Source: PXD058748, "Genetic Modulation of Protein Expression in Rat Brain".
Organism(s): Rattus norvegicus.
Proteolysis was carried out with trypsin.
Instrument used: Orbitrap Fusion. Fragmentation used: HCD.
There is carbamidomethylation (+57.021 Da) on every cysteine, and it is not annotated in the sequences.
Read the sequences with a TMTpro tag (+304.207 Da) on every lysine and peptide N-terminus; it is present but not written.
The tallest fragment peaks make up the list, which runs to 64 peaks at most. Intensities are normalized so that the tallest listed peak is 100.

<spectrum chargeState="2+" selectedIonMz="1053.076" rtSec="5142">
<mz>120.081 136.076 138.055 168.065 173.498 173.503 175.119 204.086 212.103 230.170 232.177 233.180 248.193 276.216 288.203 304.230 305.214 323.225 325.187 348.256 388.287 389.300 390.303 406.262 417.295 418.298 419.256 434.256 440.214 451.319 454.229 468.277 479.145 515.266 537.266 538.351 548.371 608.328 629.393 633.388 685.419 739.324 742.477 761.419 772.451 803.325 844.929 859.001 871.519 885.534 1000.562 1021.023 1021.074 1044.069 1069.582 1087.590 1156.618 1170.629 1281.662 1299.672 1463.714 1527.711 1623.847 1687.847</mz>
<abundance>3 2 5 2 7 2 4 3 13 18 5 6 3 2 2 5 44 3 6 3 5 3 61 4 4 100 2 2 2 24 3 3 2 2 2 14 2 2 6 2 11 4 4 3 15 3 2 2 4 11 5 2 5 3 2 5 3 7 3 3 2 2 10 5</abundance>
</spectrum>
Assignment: IPNIEM[Oxidation]SDLSFSK - 99%
PTMs: oxidation on M6
Chemical formula: C81[13C]14H155N17[15N]4O29S
Theoretical neutral mass: 2104.1371 Da
Bond coverage: 11 of 12
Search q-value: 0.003
From protein: Beta-2-microglobulin (B2m, P07151)
Residues: 66-78
Organism: Rattus norvegicus
Measured neutral mass: 2104.137 Da
Residues the ladder does not order: P2-N3
Peak assignments:
451.319 → y1
538.351 → y2
685.419 → y3
772.451 → y4
885.534 → y5
1000.562 → y6
1087.590 → y7
1687.847 → y12
418.298 → b1
629.393 → b3
742.477 → b4
871.519 → b5
1069.582 → y7-H2O
1170.629 → y8-CH4SO
1299.672 → y9-CH4SO
1623.847 → y12-CH4SO
1156.618 → b8-CH4SO
390.303 → a1
1021.074 → parent-CH4SO++
1044.069 → parent-H2O++
212.103 → int(PN)
325.187 → int(PNI)
454.229 → int(PNIE)
479.145 → int(EM[Oxidation]SD)
120.081 → F immonium
305.214 → cleaved tag